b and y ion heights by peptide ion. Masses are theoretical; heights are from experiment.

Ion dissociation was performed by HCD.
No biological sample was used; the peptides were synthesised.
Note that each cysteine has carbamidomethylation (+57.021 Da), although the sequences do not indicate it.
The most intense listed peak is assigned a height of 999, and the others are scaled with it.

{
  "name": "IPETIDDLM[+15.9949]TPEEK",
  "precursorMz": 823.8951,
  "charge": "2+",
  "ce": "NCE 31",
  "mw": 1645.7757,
  "peaks": [[147.113, 190, "y1"], [211.144, 340, "b2"], [276.155, 250, "y2"], [340.187, 270, "b3"], [441.234, 330, "b4"], [502.251, 999, "y4"], [554.318, 50, "b5"], [603.298, 360, "y5"], [669.345, 80, "b6"], [750.334, 190, "y6"], [767.353, 869, "y13++"], [784.372, 130, "b7"], [863.418, 220, "y7"], [978.445, 210, "y8"], [1093.472, 609, "y9"], [1206.556, 330, "y10"], [1307.604, 460, "y11"], [1436.646, 230, "y12"]]
}

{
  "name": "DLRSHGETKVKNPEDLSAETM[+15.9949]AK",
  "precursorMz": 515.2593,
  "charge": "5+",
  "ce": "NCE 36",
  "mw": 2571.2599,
  "peaks": [[147.113, 579, "y1"], [218.150, 440, "y2"], [229.118, 170, "b2"], [233.620, 50, "y4++"], [298.141, 150, "y5++"], [305.159, 170, "b5++"], [333.670, 160, "b6++"], [365.185, 180, "y3"], [385.219, 40, "b3"], [398.191, 300, "b7++"], [448.715, 130, "b8++"], [455.913, 100, "b12+++"], [466.233, 699, "y4"], [472.251, 60, "b4"], [488.264, 150, "b13+++"], [491.232, 30, "y9++"], [512.762, 170, "b9++"], [531.278, 819, "b14+++"], [562.296, 170, "b10++"], [569.620, 999, "b15+++"], [593.305, 210, "y16+++"], [595.276, 609, "y5"], [607.315, 230, "b16+++"], [609.310, 140, "b5"], [626.344, 120, "b11++"], [666.313, 410, "y6"], [683.365, 180, "b12++"], [753.345, 140, "y7"], [795.374, 110, "b7"], [796.413, 140, "b14++"], [853.926, 70, "b15++"]]
}

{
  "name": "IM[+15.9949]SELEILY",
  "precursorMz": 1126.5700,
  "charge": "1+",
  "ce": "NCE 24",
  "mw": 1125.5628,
  "peaks": [[261.127, 20, "b2"], [477.201, 100, "b4"], [590.285, 120, "b5"], [650.376, 10, "y5"], [719.328, 460, "b6"], [832.412, 999, "b7"], [866.451, 20, "y7"], [945.496, 639, "b8"]]
}

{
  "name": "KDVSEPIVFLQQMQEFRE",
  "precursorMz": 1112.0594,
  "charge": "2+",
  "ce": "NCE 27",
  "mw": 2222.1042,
  "peaks": [[244.129, 111, "b2"], [343.198, 222, "b3"], [451.230, 111, "y3"], [559.272, 999, "b5"], [580.273, 111, "y4"], [769.409, 333, "b7"], [868.477, 333, "b8"], [967.430, 111, "y7"], [1095.489, 222, "y8"], [1208.573, 222, "y9"], [1355.641, 222, "y10"]]
}

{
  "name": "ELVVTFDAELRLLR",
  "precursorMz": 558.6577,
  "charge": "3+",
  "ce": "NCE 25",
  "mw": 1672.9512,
  "peaks": [[175.119, 20, "y1"], [243.134, 140, "b2"], [335.740, 10, "y5++"], [342.202, 60, "b3"], [435.780, 50, "y7++"], [441.271, 10, "b4"], [493.293, 50, "y8++"], [566.827, 280, "y9++"], [617.351, 999, "y10++"], [666.885, 769, "y11++"], [716.420, 460, "y12++"]]
}

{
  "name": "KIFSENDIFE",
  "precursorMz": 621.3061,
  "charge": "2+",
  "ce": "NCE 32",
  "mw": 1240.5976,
  "peaks": [[148.060, 579, "y1"], [242.186, 40, "b2"], [295.129, 919, "y2"], [389.255, 140, "b3"], [417.703, 50, "b7++"], [476.287, 30, "b4"], [605.329, 80, "b5"], [719.372, 70, "b6"], [834.399, 999, "b7"], [947.483, 490, "b8"], [1094.552, 60, "b9"]]
}

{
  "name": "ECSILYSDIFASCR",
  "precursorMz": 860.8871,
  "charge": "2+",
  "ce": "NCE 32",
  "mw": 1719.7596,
  "peaks": [[175.119, 50, "y1"], [290.081, 160, "b2"], [335.150, 30, "y2"], [377.113, 210, "b3"], [422.182, 130, "y3"], [490.197, 80, "b4"], [493.219, 140, "y4"], [603.281, 30, "b5"], [640.287, 220, "y5"], [753.371, 330, "y6"], [868.398, 190, "y7"], [955.430, 669, "y8"], [1118.494, 999, "y9"], [1231.578, 739, "y10"], [1344.662, 110, "y11"], [1431.694, 230, "y12"]]
}

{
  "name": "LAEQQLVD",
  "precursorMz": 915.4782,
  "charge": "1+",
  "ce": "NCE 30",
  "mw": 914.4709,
  "peaks": [[185.128, 300, "b2"], [314.171, 320, "b3"], [442.230, 420, "b4"], [474.256, 140, "y4"], [570.288, 999, "b5"], [683.372, 599, "b6"], [782.441, 140, "b7"]]
}

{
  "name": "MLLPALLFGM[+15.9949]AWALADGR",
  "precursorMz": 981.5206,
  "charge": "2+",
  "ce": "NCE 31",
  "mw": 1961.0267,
  "peaks": [[175.119, 310, "y1"], [232.140, 729, "y2"], [245.132, 999, "b2"], [347.167, 210, "y3"], [358.216, 250, "b3"], [418.204, 270, "y4"], [455.269, 70, "b4"], [526.306, 430, "b5"], [531.289, 220, "y5"], [602.326, 380, "y6"], [639.390, 330, "b6"], [788.405, 310, "y7"], [802.916, 340, "y15++"], [859.442, 420, "y8"], [1006.477, 90, "y9"], [1063.499, 729, "y10"], [1210.567, 899, "y11"], [1323.651, 450, "y12"], [1507.773, 60, "y14"], [1604.825, 340, "y15"]]
}